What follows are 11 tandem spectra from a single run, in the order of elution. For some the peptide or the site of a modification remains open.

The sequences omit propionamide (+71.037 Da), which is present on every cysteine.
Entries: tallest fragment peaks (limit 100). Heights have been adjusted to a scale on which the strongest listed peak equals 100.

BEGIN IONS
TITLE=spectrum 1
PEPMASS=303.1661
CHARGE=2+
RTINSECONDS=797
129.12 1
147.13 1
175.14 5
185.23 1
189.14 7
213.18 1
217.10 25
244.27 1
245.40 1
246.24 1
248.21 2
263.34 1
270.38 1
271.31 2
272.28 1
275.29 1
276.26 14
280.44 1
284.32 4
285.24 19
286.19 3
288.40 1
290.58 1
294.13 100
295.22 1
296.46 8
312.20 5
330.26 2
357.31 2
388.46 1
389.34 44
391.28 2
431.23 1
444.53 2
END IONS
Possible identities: no reliable match

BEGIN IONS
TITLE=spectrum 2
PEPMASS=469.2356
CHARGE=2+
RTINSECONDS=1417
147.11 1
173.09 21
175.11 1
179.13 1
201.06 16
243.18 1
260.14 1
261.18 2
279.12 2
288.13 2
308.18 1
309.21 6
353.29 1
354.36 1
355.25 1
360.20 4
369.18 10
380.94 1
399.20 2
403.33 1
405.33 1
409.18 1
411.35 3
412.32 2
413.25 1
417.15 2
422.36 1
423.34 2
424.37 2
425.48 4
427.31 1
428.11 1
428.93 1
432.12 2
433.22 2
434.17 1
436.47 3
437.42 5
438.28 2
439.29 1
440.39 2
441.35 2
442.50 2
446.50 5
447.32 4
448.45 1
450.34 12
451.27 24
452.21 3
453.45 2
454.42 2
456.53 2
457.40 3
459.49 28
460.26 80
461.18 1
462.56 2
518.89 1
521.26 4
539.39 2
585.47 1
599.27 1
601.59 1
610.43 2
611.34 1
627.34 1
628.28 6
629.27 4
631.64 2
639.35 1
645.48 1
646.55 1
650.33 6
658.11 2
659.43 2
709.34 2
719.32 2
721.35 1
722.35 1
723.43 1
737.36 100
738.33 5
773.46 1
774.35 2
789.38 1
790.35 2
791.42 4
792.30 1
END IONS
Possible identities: {"SLSEM(+15.99)NLK": "75%", "none of these": "25%"}
Peak annotations:
173.09,a_2
201.06,b_2
288.13,b_3
369.18,y_6^2+
460.26,precursor-18^2+
521.26,y_4
719.32,y_6-18
737.36,y_6
738.33,y_6 M+1
791.42,b_7
792.30,b_7 M+1

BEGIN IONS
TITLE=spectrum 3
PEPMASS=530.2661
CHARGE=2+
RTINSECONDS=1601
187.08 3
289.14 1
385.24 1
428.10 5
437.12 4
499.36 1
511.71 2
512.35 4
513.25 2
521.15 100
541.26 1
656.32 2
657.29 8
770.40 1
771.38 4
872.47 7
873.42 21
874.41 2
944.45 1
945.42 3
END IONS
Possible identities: not identified

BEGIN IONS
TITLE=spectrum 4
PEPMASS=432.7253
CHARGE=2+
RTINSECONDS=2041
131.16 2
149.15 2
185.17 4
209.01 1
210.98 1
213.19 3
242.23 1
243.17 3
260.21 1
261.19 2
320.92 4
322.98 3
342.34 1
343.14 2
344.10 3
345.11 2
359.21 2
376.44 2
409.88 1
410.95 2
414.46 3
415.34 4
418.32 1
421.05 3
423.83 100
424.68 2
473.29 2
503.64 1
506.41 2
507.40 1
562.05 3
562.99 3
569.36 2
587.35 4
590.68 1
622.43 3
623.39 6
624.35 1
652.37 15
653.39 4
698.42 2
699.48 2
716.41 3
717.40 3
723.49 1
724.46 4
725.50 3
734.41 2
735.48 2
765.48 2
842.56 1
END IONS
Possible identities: unassigned

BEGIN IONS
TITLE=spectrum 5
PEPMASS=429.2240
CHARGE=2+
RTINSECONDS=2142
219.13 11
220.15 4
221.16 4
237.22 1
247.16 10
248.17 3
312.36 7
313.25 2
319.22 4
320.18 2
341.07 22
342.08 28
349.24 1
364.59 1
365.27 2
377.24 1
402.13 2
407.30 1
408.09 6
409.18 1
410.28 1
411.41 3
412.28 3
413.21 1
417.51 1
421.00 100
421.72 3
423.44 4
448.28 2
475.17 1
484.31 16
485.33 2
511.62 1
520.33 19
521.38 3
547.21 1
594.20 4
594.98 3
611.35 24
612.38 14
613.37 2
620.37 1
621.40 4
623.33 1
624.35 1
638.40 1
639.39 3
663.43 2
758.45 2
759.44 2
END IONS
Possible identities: {"VFYVSDK": "50%", "none of these": "50%"}
Peak annotations:
219.13,a_2
247.16,b_2
448.28,y_4
611.35,y_5

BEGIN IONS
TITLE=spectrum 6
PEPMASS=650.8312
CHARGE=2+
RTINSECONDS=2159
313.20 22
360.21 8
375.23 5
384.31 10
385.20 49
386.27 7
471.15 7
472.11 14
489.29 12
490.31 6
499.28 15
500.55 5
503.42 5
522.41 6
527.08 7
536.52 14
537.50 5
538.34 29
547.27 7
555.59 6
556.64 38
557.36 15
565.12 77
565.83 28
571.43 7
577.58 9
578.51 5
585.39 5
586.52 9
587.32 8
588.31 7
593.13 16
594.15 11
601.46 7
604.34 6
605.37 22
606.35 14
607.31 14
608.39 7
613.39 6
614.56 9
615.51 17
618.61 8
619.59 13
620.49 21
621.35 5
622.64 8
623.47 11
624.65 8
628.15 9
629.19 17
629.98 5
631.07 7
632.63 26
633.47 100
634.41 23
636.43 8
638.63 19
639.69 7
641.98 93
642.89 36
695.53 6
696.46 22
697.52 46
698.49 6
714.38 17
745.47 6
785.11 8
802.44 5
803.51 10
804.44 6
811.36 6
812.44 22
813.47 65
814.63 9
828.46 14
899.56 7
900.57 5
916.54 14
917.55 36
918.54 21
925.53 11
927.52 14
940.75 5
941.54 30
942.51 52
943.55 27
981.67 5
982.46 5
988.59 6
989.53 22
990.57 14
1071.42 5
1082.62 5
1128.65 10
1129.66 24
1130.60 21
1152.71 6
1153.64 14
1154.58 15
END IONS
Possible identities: unknown

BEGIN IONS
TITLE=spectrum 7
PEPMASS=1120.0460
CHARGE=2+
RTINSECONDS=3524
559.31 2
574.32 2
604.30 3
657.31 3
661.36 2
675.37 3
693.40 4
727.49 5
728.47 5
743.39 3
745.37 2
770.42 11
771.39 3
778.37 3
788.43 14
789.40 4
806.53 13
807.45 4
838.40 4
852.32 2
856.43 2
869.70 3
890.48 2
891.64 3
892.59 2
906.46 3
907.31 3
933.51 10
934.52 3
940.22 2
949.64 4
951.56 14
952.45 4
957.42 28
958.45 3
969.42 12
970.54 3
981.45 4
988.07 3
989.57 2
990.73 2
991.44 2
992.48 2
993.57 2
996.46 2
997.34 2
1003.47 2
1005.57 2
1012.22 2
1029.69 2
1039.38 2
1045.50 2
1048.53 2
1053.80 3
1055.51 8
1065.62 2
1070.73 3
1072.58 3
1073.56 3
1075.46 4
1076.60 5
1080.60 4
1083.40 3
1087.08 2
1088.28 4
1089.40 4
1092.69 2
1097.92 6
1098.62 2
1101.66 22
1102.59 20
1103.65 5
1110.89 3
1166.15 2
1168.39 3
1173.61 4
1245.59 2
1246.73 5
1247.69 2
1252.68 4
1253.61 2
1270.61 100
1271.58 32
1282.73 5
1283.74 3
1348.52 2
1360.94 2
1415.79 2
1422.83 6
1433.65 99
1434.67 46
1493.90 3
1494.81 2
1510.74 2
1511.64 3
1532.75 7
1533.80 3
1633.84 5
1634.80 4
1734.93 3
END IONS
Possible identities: {"LLDYTTVYPTDPQNDVEGAK": "90%"}
Formula: C99H151N23O36; Calculated monoisotopic mass: 2238.0692 Da; Intensity explained: 62%; Organism: Clostridioides difficile; Order not fixed by the main ion series: L1-Y4, P12-K20
Peak annotations:
778.37,a_7
788.43,b_7-18
789.40,b_7-18 M+1
806.53,b_7
807.45,b_7 M+1
951.56,b_8-18
952.45,b_8-18 M+1
957.42,y_9
958.45,y_9 M+1
969.42,b_8
970.54,b_8 M+1
1048.53,b_9-18
1055.51,y_10-17
1072.58,y_10
1173.61,y_11
1252.68,y_12-18
1270.61,y_12
1271.58,y_12 M+1
1282.73,b_11
1283.74,b_11 M+1
1433.65,y_13
1434.67,y_13 M+1
1532.75,y_14
1533.80,y_14 M+1
1633.84,y_15
1634.80,y_15 M+1
1734.93,y_16

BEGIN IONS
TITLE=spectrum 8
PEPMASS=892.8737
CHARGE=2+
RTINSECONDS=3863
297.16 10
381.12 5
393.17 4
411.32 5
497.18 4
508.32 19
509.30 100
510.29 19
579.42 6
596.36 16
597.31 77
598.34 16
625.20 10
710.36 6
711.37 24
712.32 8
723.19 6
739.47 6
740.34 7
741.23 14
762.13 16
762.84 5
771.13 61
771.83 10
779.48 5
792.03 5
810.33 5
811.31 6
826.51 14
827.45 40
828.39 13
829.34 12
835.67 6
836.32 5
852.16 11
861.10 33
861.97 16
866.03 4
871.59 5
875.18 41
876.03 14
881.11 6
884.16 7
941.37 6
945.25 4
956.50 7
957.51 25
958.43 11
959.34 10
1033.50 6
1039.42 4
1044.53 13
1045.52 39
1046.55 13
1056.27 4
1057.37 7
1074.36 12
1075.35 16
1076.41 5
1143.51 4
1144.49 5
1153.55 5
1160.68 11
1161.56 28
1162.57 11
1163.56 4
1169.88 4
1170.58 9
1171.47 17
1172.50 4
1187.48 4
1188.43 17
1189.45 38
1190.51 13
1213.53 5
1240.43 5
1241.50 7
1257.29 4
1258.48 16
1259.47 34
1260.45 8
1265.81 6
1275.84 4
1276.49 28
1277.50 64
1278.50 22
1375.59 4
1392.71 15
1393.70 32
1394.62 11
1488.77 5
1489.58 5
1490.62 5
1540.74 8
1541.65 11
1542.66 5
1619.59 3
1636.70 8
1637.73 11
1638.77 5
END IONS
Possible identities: unassigned

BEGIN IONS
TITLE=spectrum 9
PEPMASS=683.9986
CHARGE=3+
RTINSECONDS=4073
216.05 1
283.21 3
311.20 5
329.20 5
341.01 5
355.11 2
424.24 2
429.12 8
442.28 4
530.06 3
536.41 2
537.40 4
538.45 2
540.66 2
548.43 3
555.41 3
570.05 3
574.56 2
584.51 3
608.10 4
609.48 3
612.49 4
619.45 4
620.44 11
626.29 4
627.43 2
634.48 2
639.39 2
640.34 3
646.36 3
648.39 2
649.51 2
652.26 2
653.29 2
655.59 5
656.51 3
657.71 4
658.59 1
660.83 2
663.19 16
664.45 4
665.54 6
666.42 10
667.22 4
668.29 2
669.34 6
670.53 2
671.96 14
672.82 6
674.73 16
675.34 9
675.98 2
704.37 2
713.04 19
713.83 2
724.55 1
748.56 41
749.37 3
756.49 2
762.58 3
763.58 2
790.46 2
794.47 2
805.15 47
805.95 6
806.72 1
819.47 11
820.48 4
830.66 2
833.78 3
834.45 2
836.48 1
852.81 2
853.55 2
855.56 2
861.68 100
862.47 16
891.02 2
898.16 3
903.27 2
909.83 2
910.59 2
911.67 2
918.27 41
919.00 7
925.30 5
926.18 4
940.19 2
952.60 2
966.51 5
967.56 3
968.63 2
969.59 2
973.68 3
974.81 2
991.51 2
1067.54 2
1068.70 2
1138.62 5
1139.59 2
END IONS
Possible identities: {"NTILLADNDSYGHDNFLK": "95%"}
Formula: C90H136N24O31; Calculated monoisotopic mass: 2048.9803 Da; Intensity explained: 45%; Organism: Clostridioides difficile; Order not fixed by the main ion series: N1-T2, D7-K18
Peak annotations:
311.20,b_3-18
329.20,b_3
424.24,b_4-18
442.28,b_4
555.41,b_5
626.29,b_6
713.04,y_12^2+
748.56,y_13^2+
805.15,y_14^2+
861.68,y_15^2+
918.27,y_16^2+

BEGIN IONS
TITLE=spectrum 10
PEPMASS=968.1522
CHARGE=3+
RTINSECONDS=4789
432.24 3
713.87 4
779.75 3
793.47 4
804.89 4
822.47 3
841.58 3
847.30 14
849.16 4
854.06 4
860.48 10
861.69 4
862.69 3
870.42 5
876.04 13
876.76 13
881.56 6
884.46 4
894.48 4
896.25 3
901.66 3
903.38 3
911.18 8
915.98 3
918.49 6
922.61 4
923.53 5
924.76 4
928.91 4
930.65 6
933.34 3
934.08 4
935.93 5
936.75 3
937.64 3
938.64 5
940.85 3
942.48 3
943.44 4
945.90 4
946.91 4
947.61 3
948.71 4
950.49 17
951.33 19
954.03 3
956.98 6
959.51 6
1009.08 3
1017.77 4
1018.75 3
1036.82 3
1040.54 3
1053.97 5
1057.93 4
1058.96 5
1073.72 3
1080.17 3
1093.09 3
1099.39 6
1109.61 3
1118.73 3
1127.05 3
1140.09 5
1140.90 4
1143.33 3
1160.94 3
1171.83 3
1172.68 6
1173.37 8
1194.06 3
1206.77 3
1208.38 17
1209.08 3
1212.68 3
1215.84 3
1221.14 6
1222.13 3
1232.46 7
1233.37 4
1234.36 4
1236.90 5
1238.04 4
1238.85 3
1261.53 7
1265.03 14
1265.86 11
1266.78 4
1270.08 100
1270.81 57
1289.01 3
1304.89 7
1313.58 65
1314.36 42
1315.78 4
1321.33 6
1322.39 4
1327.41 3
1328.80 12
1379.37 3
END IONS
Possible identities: unknown

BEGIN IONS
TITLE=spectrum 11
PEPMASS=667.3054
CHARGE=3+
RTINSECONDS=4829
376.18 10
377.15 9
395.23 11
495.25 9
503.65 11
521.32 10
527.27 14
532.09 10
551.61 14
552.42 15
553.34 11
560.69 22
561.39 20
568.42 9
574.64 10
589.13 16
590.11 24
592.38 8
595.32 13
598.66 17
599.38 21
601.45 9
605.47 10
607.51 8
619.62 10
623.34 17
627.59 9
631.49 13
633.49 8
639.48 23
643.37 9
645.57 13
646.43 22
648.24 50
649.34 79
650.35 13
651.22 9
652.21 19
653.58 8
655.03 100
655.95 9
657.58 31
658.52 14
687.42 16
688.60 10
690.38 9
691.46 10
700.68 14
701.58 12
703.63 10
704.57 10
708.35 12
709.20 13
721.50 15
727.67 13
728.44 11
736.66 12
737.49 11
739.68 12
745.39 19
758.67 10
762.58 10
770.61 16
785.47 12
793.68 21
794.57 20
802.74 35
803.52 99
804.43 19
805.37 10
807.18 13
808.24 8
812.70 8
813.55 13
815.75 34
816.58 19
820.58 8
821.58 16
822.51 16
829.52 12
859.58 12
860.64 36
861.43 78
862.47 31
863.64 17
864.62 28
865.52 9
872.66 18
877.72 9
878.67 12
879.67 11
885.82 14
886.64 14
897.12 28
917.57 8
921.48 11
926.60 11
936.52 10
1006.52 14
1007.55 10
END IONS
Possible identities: unassigned

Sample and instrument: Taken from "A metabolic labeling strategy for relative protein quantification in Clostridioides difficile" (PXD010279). Derived from Clostridioides difficile 630. Sample details: strain: 630Δerm; material: cells; extract: cytosolic protein fraction; medium: brain heart infusion (BHI) complex medium; time: late exponential phase; internal standard: 15N-labelled cells grown on 15N-CDCM. The digest was prepared with trypsin. For these measurements the instrument was LTQ Orbitrap Velos and fragmentation was done by CID. Fragment masses are of low resolution, good to about 0.5 m/z.